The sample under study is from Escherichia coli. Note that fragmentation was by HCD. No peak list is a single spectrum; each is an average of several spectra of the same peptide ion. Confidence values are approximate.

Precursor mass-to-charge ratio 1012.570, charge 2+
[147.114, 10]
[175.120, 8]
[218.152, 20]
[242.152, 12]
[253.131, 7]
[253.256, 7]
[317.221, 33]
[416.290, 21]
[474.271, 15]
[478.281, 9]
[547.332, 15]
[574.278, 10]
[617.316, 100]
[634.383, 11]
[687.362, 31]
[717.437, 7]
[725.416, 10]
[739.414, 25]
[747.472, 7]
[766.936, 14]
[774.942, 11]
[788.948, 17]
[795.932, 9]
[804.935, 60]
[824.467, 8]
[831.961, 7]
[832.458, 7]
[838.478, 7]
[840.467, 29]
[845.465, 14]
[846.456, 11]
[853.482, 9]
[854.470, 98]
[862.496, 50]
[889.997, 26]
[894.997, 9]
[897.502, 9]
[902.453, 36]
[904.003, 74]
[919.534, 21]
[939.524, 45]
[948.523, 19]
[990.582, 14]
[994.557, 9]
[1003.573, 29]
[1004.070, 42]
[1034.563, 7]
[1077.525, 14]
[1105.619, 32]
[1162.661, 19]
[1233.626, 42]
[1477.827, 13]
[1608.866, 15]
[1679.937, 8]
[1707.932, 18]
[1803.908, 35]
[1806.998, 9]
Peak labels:
m/z 147.11: y1 +K
m/z 218.15: y2 +A
m/z 317.22: y3 +V
m/z 416.29: y4 +V
m/z 547.33: y5 +M
m/z 717.44: y7 +GL
m/z 919.53: y9 +TT
m/z 1034.56: y10 +D
m/z 1162.66: y11 +K
m/z 242.15: b3 +AGI
m/z 478.28: b5 +VH
m/z 634.38: b6 +R
m/z 747.47: b7 +L
m/z 862.50: b8 +D
m/z 1105.62: b10 +KD
m/z 1477.83: b14
m/z 739.41: b14 2+
m/z 1608.87: b15 +M
m/z 804.94: b15 2+
m/z 1707.93: b16 +V
m/z 854.47: b16 2+
m/z 1807.00: b17 +V
m/z 904.00: b17 2+
m/z 939.52: b18 2+ +A
m/z 845.47: b8-NH3
m/z 795.93: b15-H2O 2+
m/z 895.00: b17-H2O 2+
m/z 1679.94: a16
m/z 1003.57: prec-H2O 2+
m/z 1004.07: prec-NH3 2+
m/z 846.46: b8-NH3 iso1
Rank 1: AGIVHRLDKDTTGLMVVAK, almost certain
Modified residues: none
Molecular formula: C88H154N26O26S
Explained intensity: 60%
Bonds covered: 13 of 18
From protein: Ribosomal large subunit pseudouridine synthase D (rluD, P33643)
Location: 132-150
Species: Escherichia coli
Residues whose order the peaks leave open: A1-I3, V4-H5, G13-L14